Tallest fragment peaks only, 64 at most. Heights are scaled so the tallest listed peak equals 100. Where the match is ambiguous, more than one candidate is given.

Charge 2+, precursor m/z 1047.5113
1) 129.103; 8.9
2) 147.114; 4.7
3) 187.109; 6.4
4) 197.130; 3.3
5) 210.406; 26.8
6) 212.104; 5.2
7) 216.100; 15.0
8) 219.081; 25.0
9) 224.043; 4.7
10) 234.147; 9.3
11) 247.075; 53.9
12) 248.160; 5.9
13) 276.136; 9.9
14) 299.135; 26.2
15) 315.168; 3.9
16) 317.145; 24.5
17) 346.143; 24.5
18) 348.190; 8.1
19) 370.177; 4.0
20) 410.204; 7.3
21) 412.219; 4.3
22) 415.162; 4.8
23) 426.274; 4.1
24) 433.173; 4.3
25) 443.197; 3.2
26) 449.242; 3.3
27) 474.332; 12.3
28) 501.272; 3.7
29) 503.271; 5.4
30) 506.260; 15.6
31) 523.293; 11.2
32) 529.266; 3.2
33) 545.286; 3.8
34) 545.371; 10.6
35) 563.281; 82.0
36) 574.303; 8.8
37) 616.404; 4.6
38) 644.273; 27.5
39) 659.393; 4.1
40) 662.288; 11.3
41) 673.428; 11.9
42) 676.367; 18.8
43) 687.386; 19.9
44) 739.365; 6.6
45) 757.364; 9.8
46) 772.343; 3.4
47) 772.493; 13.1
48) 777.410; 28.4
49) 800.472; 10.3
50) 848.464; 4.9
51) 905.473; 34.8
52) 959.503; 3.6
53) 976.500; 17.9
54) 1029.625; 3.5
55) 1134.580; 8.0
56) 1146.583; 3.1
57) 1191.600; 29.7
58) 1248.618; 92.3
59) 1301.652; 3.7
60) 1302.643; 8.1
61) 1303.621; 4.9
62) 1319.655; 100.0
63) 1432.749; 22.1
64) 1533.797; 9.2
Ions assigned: 147.114 [y1 +K], 234.147 [y2 +S], 348.190 [y3 +N], 449.242 [y4 +T], 506.260 [y5 +G], 563.281 [y6 +G], 676.367 [y7 +I], 777.410 [y8 +T], 905.473 [y10 +GA], 976.500 [y11 +A], 1134.580 [y13 +SA], 1191.600 [y14 +G], 1248.618 [y15 +G], 1319.655 [y16 +A], 1432.749 [y17 +I], 1533.797 [y18 +T], 247.075 [b2 +DM], 346.143 [b3 +V], 433.173 [b4 +S], 662.288 [b6 +QT], 129.103 [y1-H2O], 1301.652 [y16-H2O], 1302.643 [y16-NH3], 415.162 [b4-H2O], 644.273 [b6-H2O], 757.364 [b7-H2O], 219.081 [a2], 187.109 [int VS], 216.100 [int SQ], 299.135 [int SQT-H2O], 315.168 [int VSQ], 317.145 [int SQT]
Call: DMVSQTIAGGSAAGATIGGTNSK, 99%
Chemical formula: C84H144N26O34S; Monoisotopic mass: 2093.0059 Da; Mass error: +1.0 ppm; Explained intensity: 76%; Taxon: Bacillus subtilis; Neutral mass: 2093.008 Da; Order not shown by the fragments: D1-M2, S11-A12, G14-A15

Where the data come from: Taxon: Bacillus subtilis subsp. subtilis str. 168. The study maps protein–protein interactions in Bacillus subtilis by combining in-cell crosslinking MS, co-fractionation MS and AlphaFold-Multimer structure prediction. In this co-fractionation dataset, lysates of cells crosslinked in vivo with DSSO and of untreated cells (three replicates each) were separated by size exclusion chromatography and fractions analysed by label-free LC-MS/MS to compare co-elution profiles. Conditions of this sample: strain: 168. Protein cleavage by trypsin. Instrument for these spectra: Q Exactive.